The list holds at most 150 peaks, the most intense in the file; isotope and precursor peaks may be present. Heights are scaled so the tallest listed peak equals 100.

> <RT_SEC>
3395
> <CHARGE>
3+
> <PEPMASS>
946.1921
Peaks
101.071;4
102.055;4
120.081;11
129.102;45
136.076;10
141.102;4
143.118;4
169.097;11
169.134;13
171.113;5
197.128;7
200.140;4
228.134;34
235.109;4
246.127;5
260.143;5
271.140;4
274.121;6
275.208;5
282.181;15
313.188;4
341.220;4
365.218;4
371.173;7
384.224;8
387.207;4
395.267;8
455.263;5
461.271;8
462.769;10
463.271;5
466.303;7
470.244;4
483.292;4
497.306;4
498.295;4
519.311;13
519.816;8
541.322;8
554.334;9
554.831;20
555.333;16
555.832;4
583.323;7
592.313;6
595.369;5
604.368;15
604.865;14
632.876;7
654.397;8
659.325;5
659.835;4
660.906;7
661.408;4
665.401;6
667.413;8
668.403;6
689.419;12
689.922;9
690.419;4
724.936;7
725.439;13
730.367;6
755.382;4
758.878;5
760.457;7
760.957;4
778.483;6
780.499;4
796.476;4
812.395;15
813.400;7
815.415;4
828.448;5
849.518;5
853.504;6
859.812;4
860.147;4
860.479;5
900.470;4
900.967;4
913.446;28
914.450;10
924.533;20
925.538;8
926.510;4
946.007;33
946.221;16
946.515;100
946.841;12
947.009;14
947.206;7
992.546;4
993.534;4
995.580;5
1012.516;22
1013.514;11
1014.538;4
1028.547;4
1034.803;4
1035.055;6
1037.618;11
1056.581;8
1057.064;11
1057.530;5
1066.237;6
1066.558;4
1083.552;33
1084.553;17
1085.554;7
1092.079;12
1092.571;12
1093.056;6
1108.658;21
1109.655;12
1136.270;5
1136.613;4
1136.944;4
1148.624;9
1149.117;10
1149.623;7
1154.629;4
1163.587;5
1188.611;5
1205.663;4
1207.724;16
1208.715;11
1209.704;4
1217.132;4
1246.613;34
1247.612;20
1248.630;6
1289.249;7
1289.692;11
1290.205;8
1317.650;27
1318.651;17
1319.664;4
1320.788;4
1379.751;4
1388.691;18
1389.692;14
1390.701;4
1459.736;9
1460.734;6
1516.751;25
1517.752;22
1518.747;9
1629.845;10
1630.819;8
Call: KMPAIIAGAAIAVLGAAAYAVTGYMGEKK, probability 99%
Modified residues: none | Formula: C129H214N32O35S2 | Monoisotopic mass: 2835.5391 Da | Precursor mass error: +5.4 ppm | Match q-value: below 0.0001
What each peak is: 102.055 is E immonium, 129.102 is y1-H2O, 136.076 is Y immonium, 141.102 is internal PA-CO, 143.118 is internal AV-CO, 169.097 is internal PA, 171.113 is internal AV, 235.109 is internal AY, 260.143 is b2, 271.140 is internal AGAA, 275.208 is y2, 282.181 is internal PAI, 313.188 is internal IAGA, 341.220 is internal AVLG, 395.267 is internal PAII, 461.271 is y4, 462.769 is b10++, 463.271 is b10++ M+1, 466.303 is internal PAIIA, 519.311 is b11++, 519.816 is b11++ M+1, 541.322 is b5, 554.831 is b12++, 555.333 is b12++ M+1, 555.832 is b12++ M+2, 592.313 is y5, 595.369 is b13-H2O++, 604.368 is b13++, 604.865 is b13++ M+1, 654.397 is b6, 659.325 is y12++, 660.906 is b14++, 661.408 is b14++ M+1, 689.419 is b15++, 689.922 is b15++ M+1, 690.419 is b15++ M+2, 724.936 is b16++, 725.439 is b7, 730.367 is y14++, 755.382 is y6, 758.878 is y15++, 760.457 is b17++, 760.957 is b17++ M+1, 812.395 is y7, 813.400 is y7 M+1, 815.415 is y16++, 853.504 is b9, 859.812 is y27+++, 860.147 is y27+++ M+1, 860.479 is y27+++ M+2, 900.470 is y18++, 900.967 is y18++ M+1, 913.446 is y8, 914.450 is y8 M+1, 924.533 is b10, 925.538 is b10 M+1, 992.546 is y20++, 1012.516 is y9, 1013.514 is y9 M+1, 1037.618 is b11, 1083.552 is y10, 1084.553 is y10 M+1, 1085.554 is y10 M+2, 1092.079 is y23++, 1108.658 is b12, 1109.655 is b12 M+1, 1148.624 is y24++, 1149.117 is y24++ M+1, 1149.623 is y24++ M+2, 1207.724 is b13, 1246.613 is y11, 1247.612 is y11 M+1, 1317.650 is y12, 1318.651 is y12 M+1, 1319.664 is y12 M+2, 1388.691 is y13, 1389.692 is y13 M+1, 1390.701 is y13 M+2, 1459.736 is y14, 1460.734 is y14 M+1, 1516.751 is y15, 1517.752 is y15 M+1, 1518.747 is y15 M+2, 1629.845 is y16

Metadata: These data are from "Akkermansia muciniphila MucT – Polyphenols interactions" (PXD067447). This one is from Akkermansia muciniphila ATCC BAA-835. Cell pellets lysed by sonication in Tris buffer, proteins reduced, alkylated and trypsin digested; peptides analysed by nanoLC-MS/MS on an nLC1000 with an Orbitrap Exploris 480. Peptides were produced with trypsin as the protease. Tandem mass spectra were obtained on Orbitrap Exploris 480 by means of HCD fragmentation.